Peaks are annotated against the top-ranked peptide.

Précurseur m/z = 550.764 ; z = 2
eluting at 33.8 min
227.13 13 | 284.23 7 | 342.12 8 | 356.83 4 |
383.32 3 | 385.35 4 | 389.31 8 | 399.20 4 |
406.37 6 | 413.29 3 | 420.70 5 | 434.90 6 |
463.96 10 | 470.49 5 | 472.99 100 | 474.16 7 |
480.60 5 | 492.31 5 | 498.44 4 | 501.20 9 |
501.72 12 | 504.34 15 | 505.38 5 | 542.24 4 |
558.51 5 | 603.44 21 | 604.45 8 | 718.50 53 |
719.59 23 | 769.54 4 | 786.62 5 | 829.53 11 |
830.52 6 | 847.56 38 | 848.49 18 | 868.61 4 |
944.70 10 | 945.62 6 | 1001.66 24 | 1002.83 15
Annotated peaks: 389.31 y3 +RVD, 504.34 y4 +D, 603.44 y5 +V, 718.50 y6 +D, 847.56 y7 +E, 944.70 y8 +P, 472.99 y8(2+), 1001.66 y9 +G, 501.72 y9(2+), 383.32 b4, 498.44 b5 +D, 868.61 b8 +VDR, 434.90 b8(2+), 829.53 y7-H2O, 463.96 y8-H2O(2+), 505.38 y4 M+1, 604.45 y5 M+1, 719.59 y6 M+1, 848.49 y7 M+1, 945.62 y8 M+1, 1002.83 y9 M+1
Best hit: VGPEDVDRVD
Estimated confidence: high, 99%
Next best: none
Modifications: none; Calculated mass: 1099.5146 Da; Matched intensity: 78%; Backbone bonds with an ion: 8 of 9; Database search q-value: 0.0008; Observed mass: 1099.513 Da; Termini: one end was not made by the enzyme

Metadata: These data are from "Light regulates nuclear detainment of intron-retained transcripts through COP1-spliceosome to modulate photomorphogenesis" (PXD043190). Sample source (organism): Arabidopsis thaliana. The proteins were cleaved with trypsin. The peptide ions were fragmented by HCD; the mass spectrometer was Orbitrap Fusion. Low-resolution MS/MS; allow 0.5 m/z on fragment masses.